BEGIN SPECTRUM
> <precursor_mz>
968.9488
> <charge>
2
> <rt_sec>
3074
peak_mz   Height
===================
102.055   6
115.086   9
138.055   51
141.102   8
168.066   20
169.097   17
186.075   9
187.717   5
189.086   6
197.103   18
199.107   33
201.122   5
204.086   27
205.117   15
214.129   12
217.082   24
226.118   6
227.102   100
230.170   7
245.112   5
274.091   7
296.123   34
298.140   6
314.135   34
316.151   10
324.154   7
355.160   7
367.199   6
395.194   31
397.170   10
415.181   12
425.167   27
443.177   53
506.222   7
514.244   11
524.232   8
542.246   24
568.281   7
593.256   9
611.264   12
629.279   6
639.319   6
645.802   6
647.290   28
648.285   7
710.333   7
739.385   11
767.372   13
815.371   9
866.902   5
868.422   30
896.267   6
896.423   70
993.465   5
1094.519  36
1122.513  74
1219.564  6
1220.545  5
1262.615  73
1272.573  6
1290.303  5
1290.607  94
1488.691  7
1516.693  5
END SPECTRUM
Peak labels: E immonium 102.055, b2-NH3+ 197.103, y2+ 205.117, b2+ 214.129, int. PES-H2O 296.123, int. AEP 298.140, int. PES 314.135, y3-H2O+ 316.151, int. PEP 324.154, int. PQE 355.160, int. PEPA 395.194, int. PESE 443.177, int. PESEV 542.246, b5+ 568.281, int. PAPESE 611.264, y6-H2O+ 629.279, b6+ 639.319, b13++ 645.802, y6+ 647.290, a8+ 739.385, b8+ 767.372, y8+ 815.371, b17++ 866.902, a9+ 868.422, b9+ 896.423, b10+ 993.465, a11+ 1094.519, b11+ 1122.513, b12+ 1219.564, a13+ 1262.615, b13-H2O+ 1272.573, b13+ 1290.607, b15+ 1516.693
Possible identities:
  GRPQEAGAEPEPAPESEVS (99%)
Modified residues: none
Calculated monoisotopic mass: 1935.8810 Da
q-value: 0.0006

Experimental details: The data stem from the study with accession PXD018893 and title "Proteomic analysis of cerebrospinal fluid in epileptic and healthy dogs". This one is from Canis lupus familiaris. The protein sample was treated with trypsin for digestion. Measurements were performed with Q Exactive Plus as the instrument.